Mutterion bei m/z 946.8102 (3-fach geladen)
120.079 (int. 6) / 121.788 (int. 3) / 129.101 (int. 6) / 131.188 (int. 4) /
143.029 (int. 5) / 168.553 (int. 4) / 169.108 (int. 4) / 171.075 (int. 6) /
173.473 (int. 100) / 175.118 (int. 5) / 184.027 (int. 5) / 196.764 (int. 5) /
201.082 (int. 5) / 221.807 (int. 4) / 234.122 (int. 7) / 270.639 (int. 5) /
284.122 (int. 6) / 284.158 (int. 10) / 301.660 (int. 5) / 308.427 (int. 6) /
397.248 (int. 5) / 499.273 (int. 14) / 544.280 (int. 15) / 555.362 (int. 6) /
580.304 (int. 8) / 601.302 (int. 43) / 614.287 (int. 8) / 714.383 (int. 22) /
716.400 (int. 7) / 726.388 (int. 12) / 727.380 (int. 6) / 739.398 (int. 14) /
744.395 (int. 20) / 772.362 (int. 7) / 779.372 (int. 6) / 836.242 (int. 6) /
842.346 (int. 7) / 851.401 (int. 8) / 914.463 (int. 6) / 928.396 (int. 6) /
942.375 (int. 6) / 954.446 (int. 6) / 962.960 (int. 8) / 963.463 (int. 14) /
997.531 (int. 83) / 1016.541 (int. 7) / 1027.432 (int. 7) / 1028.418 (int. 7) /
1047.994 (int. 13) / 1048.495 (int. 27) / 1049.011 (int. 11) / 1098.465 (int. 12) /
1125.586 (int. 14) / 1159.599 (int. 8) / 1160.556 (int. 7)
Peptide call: GFAGLQGLP(ox)GP(ox)P(ox)GTTGEQGAP(ox)GIIGPSGQR - 40%; alternatively another sequence or form - 60%
Observed mass: 2837.409 Da
Fragment ions: 120.08 [Imm-F]; 171.08 [int P(ox)G]; 175.12 [y1+]; 284.12 [int P(ox)GP(ox)]; 284.16 [int GLP(ox)]; 499.27 [y10++]; 544.28 [y5+]; 601.30 [y6+]; 614.29 [b7-NH3+]; 714.38 [y7+]; 716.40 [a8+]; 726.39 [b8-H2O+]; 744.40 [b8+]; 914.46 [b10+]; 954.45 [y20-NH3++]; 962.96 [y20++]; 963.46 [y20++ 13C]; 997.53 [y10+]; 1047.99 [y22++]; 1048.50 [y22++ 13C]; 1125.59 [y12+]

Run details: Sample organism: Labeo rohita. Recorded for this sample: material: intestine tissue; treatment: vehicle (PBS injection); time: 48 hours post infection. Protein digestion was performed with trypsin. Run on Orbitrap Fusion, fragmented with HCD.